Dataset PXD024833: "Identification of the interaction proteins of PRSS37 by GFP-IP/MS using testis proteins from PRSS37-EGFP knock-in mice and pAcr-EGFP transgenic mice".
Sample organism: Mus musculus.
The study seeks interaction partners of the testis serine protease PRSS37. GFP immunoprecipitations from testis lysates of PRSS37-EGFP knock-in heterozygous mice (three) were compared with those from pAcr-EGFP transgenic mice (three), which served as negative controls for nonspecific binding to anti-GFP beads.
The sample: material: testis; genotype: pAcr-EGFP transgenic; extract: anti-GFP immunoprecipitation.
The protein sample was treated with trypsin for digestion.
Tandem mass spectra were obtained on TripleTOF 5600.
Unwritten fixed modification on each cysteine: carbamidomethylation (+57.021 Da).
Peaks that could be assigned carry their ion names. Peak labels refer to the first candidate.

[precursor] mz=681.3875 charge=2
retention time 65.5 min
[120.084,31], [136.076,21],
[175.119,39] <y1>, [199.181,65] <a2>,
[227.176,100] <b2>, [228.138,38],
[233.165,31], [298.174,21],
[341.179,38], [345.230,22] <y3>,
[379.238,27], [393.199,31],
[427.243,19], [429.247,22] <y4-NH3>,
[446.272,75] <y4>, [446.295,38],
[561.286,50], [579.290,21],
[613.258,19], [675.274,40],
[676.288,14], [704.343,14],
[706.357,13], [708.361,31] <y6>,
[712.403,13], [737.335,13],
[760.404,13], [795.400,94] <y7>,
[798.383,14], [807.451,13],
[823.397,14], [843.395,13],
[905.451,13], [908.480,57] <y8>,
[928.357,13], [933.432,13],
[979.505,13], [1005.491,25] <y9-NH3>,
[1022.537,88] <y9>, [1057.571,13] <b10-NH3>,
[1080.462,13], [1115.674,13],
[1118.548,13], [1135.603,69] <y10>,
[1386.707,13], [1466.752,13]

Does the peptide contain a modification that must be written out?
No, nothing to report.

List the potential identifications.
* LLLNLSFDTGLR (almost certain, 99%)